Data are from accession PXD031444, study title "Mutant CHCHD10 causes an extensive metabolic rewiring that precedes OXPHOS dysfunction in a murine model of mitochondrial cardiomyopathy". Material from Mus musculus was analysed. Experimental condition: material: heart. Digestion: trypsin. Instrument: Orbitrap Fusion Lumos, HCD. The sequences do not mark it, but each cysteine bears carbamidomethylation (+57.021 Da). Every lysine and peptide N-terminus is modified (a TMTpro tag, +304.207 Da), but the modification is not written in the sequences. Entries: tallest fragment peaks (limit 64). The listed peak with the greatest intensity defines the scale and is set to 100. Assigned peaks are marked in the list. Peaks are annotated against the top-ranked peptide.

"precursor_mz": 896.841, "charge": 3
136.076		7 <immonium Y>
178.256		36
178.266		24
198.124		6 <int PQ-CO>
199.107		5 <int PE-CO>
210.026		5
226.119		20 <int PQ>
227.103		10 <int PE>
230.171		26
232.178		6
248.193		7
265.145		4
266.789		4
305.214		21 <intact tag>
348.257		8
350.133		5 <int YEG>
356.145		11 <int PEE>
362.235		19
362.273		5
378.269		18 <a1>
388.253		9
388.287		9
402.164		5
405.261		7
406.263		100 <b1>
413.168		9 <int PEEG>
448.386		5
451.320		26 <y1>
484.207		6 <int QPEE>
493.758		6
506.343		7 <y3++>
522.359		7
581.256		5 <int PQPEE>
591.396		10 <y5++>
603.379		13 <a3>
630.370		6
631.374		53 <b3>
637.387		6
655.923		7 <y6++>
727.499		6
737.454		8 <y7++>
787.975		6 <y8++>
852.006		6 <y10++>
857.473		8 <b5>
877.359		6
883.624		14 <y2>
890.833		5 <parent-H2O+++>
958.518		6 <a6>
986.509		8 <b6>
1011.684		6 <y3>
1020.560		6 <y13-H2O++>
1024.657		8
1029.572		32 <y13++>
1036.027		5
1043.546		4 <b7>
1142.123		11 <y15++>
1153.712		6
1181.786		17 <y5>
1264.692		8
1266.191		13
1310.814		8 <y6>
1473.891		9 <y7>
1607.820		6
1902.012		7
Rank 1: TPQPEEGATYEGIQKK
Chance of being right: 99%
Molecular formula: C101[13C]21H197N23[15N]6O37
Theoretical neutral mass: 2687.4952 Da
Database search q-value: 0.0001
Organism: Mus musculus
Neutral mass: 2687.501 Da
Residues the ladder does not order: P2-Q3, P4-E5, G12-I13